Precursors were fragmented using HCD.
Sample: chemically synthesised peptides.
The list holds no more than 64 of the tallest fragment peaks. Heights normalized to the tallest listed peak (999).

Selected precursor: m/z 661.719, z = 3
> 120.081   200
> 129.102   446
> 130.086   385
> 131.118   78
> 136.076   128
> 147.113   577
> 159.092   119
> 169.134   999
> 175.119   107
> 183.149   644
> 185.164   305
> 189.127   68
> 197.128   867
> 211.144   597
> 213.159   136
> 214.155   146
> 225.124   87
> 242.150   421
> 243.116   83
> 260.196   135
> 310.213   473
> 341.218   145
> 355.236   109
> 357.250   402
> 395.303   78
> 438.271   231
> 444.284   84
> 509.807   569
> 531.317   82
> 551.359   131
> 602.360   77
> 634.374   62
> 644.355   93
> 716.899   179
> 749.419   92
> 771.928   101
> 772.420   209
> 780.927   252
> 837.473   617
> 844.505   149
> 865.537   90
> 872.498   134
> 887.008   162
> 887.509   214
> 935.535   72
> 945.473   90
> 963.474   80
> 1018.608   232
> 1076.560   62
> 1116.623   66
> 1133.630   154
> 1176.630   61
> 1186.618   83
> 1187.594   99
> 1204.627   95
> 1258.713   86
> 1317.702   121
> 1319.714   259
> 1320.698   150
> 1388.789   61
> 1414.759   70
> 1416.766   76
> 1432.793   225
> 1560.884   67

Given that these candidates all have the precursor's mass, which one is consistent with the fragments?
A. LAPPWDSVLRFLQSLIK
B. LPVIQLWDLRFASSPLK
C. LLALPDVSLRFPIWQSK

LPVIQLWDLRFASSPLK, listed as B. The matched b and y ions number 3 for A, 20 for B and 2 for C.

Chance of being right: 99%
Peak labels: 120.081 (immonium F), 129.102 (y1-H2O), 130.086 (y1-NH3), 147.113 (y1), 159.092 (immonium W), 169.134 (PV-CO internal), 183.149 (a2), 185.164 (VI-CO internal), 197.128 (PV internal), 211.144 (b2), 213.159 (VI internal), 214.155 (IQ-CO internal), 242.150 (IQ internal), 260.196 (y2), 310.213 (b3), 341.218 (VIQ internal), 355.236 (IQL internal), 357.250 (y3), 438.271 (PVIQ internal), 444.284 (y4), 509.807 (y9++), 531.317 (y5), 551.359 (b5), 602.360 (y6), 716.899 (y12++), 749.419 (y7), 771.928 (y13-H2O++), 772.420 (y13-NH3++), 780.927 (y13++), 837.473 (y14++), 887.008 (y15++), 887.509 (y8-H2O), 935.535 (y16++), 1018.608 (y9), 1133.630 (y10), 1319.714 (y11), 1432.793 (y12)